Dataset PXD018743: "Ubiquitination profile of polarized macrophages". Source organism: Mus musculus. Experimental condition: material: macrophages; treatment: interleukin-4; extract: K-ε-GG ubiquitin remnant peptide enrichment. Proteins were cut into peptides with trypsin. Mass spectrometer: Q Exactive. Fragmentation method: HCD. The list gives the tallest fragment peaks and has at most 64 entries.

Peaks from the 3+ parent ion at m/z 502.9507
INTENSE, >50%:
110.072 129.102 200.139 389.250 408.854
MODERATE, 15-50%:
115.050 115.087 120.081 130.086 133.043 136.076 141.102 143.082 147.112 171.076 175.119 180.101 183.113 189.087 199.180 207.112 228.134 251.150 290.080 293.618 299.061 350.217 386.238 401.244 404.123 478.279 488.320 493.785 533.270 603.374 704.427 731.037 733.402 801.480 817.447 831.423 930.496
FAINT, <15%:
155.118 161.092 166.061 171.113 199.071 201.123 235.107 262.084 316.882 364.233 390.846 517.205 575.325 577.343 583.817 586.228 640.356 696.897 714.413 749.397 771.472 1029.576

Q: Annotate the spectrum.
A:
147.112 → y1 +K
389.250 → y2 +K(gg)
488.320 → y3 +V
831.423 → y7
930.496 → y8 +V
1029.576 → y9 +V
583.817 → y10 2+ +H
640.356 → y11 2+ +I
696.897 → y12 2+ +I
228.134 → b2 +NI
478.279 → b4 +IH
577.343 → b5 +V
129.102 → y1-H2O
130.086 → y1-NH3
200.139 → a2
350.217 → int(IHV)
364.233 → int(IIH)
110.072 → imm(H)

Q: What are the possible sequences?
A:
  NIIHVVGGNDVK(gg)K (confidence 99%)